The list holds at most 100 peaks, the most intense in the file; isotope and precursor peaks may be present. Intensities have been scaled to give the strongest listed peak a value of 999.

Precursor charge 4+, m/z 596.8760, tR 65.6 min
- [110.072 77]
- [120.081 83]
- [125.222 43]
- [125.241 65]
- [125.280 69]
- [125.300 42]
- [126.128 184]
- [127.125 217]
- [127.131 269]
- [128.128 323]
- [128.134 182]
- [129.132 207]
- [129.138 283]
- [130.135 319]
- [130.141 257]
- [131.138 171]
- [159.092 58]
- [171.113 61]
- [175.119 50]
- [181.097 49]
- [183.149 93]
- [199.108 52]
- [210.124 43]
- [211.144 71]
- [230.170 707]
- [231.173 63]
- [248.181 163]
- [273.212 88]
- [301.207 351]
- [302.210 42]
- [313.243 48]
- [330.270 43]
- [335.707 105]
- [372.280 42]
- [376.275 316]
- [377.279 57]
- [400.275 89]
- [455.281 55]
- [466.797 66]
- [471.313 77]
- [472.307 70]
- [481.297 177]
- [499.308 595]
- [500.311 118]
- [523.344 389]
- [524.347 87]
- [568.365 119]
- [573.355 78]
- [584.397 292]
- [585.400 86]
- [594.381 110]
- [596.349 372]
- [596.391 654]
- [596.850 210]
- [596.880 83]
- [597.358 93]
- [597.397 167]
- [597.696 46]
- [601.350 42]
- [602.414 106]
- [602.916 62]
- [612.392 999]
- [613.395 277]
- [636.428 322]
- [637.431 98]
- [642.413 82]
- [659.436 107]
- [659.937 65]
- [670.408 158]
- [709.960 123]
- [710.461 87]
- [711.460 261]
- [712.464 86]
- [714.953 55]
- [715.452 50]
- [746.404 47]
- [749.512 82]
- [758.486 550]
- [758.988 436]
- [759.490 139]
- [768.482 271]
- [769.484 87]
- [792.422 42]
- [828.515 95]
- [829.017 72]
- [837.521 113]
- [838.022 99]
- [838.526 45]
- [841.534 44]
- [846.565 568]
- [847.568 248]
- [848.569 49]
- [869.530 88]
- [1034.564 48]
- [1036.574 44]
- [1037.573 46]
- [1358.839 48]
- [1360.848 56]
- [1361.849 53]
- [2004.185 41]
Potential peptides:
1. [TMT6plex]-APTIVGTPTNK[TMT6plex]PILFK[TMT6plex]	0.99
Modified residues: a TMT 6/10/11-plex tag on the N-terminus, a TMT 6/10/11-plex tag on K11 and a TMT 6/10/11-plex tag on K16
Molecular formula: C104[13C]12H193N22[15N]3O27
Backbone bonds with an ion: 14 of 15
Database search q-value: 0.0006
Protein: Dolichyl-diphosphooligosaccharide--protein glycosyltransferase 48 kDa subunit (ddost, A0A8C5D0P9)
Protein positions: 192-207
Observed mass: 2383.475 Da
Order not fixed by the main ion series: P2-T3
Labelled peaks:
y1 376.275
y2 523.344
y3 636.428
y4 749.512
y5 846.565
y6^2 602.414
y7^2 659.436
y8^2 709.960
y9^2 758.486
y11^2 837.521
b1 301.207
b3 499.308
b4 612.392
b5 711.460
b6 768.482
b7 869.530
y11-H2O^2 828.515
b3-H2O 481.297
b4-H2O 594.381
a1 273.212
a3 471.313
a4 584.397
a7 841.534
prec^4 596.880
internal PT-CO 171.113
internal PT-H2O 181.097
internal PI-CO 183.149
internal PT 199.108
internal PI 211.144
internal NK[TMT6plex] 472.307
internal TNK[TMT6plex] 573.355
internal PTNK[TMT6plex] 670.408
immonium F 120.081
whole tag 230.170
reporter 126.128
reporter 127.125
reporter 127.131
reporter 128.128
reporter 128.134
reporter 129.132
reporter 129.138
reporter 130.135
reporter 130.141
reporter 131.138
whole tag 13C 231.173
b1 13C 302.210
y1 13C 377.279
b3 13C 500.311
y2 13C 524.347
a4 13C 585.400
y6^2 13C 602.916
b4 13C 613.395
y3 13C 637.431
y7^2 13C 659.937
y8^2 13C 710.461
b5 13C 712.464
y9^2 13C 758.988
y9^2 13C2 759.490
b6 13C 769.484
y11-H2O^2 13C 829.017
y11^2 13C 838.022
y11^2 13C2 838.526
y5 13C 847.568
y5 13C2 848.569

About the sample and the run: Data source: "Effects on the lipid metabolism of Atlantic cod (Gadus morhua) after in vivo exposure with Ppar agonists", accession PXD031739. Sample origin: Gadus morhua. Sample details: material: liver. Proteins were cut into peptides with trypsin. Data were collected with HCD fragmentation on Q Exactive.